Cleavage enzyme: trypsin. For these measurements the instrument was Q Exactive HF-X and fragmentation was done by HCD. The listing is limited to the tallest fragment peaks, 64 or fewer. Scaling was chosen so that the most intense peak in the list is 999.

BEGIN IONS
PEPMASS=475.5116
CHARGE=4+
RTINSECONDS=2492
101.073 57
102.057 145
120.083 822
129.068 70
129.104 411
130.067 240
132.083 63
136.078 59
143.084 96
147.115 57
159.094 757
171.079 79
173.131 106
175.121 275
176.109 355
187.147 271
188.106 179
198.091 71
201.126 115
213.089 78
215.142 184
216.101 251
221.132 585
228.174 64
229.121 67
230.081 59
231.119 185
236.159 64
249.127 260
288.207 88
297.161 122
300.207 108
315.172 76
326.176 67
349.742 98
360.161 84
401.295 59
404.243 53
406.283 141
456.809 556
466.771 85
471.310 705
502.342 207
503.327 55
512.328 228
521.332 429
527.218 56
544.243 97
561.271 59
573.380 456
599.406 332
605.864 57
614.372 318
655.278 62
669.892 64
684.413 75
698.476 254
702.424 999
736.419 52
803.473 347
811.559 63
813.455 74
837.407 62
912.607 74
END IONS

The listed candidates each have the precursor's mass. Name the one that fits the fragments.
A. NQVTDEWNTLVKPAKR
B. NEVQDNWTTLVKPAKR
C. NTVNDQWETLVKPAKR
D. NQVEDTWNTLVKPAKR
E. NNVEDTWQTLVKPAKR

C fits best.

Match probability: 0.90
Interpreted peaks:
y1	175.121
y4	471.310
y4^2+	236.159
y5	599.406
y5^2+	300.207
y6	698.476
y6^2+	349.742
y7	811.559
y7^2+	406.283
y8	912.607
y8^2+	456.809
y9^2+	521.332
y10^2+	614.372
b2	216.101
b3	315.172
b5	544.243
y9-H2O^2+	512.328
y10-NH3^2+	605.864
y11-NH3^2+	669.892
b2-H2O	198.091
b3-H2O	297.161
b5-NH3	527.218
b6-NH3	655.278
a2	188.106
int(TV-CO)	173.131
int(TL-CO)	187.147
int(TV)	201.126
int(TL)	215.142
int(VK)	228.174
int(ND)	230.081
immonium Q	101.073
immonium E	102.057
immonium W	159.094
Probable co-eluting peptide: FTEATLIR, charge 2, m/z 475.78; its peaks: b2 249.127, y2 288.207, y3 401.295, y4 502.342, y5 573.380, y6 702.424, y7 803.473